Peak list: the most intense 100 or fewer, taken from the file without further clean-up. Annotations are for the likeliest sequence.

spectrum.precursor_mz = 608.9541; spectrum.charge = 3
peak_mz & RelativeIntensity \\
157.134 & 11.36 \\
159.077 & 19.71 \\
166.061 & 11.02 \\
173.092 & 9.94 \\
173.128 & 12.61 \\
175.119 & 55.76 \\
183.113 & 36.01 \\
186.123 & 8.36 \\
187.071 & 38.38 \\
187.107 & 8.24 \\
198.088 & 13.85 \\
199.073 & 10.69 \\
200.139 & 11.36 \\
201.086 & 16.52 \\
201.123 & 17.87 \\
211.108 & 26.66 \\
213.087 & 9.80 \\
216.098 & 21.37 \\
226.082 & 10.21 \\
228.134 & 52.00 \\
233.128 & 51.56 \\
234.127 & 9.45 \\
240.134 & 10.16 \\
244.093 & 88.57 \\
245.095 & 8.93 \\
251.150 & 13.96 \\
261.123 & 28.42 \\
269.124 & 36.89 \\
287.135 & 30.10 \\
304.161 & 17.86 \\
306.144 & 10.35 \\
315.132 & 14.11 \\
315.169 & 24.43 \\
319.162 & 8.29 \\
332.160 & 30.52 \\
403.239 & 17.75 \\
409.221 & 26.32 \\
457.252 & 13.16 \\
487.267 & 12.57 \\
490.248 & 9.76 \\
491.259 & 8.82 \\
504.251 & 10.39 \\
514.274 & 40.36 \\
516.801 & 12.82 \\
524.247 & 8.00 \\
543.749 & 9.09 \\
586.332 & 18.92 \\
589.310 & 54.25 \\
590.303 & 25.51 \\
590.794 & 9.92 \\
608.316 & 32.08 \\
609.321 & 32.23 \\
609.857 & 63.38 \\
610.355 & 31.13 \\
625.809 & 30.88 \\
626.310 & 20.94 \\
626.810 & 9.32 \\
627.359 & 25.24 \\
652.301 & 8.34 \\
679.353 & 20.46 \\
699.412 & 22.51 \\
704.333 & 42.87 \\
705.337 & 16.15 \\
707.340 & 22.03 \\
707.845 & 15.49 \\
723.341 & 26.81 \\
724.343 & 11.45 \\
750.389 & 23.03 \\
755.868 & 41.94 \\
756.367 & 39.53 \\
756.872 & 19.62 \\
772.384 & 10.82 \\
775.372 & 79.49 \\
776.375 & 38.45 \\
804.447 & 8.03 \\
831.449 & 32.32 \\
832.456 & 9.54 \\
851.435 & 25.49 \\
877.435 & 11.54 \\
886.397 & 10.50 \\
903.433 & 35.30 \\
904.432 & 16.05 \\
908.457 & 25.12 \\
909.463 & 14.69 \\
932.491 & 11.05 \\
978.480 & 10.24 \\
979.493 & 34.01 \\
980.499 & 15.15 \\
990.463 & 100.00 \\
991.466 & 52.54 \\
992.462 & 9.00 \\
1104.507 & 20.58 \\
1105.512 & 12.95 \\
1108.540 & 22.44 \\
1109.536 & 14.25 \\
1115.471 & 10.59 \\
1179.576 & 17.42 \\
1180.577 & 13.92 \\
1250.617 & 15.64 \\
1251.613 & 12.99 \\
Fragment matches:
175.12: y(1)
409.22: y(3)
524.25: y(4)
652.30: y(5)
723.34: y(6)
851.44: y(7)
908.46: y(8)
979.49: y(9)
490.25: y(9)^2
1108.54: y(10)
1179.58: y(11)
1250.62: y(12)
625.81: y(12)^2
707.34: y(13)^2
755.87: y(14)^2
187.07: b(2)
244.09: b(3)
315.13: b(4)
226.08: b(3)-18
159.08: a(2)
216.10: a(3)
287.14: a(4)
306.14: int. YAA
332.16: int. APY
245.10: b(3) 13C
626.31: y(12)^2 13C
626.81: y(12)^2 13C2
707.85: y(13)^2 13C
724.34: y(6) 13C
756.37: y(14)^2 13C
756.87: y(14)^2 13C2
909.46: y(8) 13C
980.50: y(9) 13C
1109.54: y(10) 13C
1180.58: y(11) 13C
1251.61: y(12) 13C
Proposed peptide: ADGAPYAAEAGKAQDYAR
Certainty: 99%
Mods: none; Molecular formula: C78H117N23O28; Calculated monoisotopic mass: 1823.8438 Da; Precursor error: -1.8 ppm; Explained intensity: 36%; Bonds covered: 15 of 17; Organism: Ruegeria pomeroyi; Observed mass: 1823.840 Da; Residues whose order the peaks leave open: A1-D2, Y16-A17
Apparently also in the isolation window: LNSQADWVER [z=2] - b(2) 228.13, y(2) 304.16, y(4) 589.31, y(5) 704.33, y(6) 775.37, y(7) 903.43, y(8) 990.46, y(9) 1104.51

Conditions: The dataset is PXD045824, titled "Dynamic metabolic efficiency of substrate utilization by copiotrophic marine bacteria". Species in the dataset: Alteromonas macleodii and Ruegeria pomeroyi DSS-3. Experimental condition: strain: DSS-3; material: cells; medium: glucose + acetate. Digestion: trypsin. The peptides were measured on Orbitrap Fusion.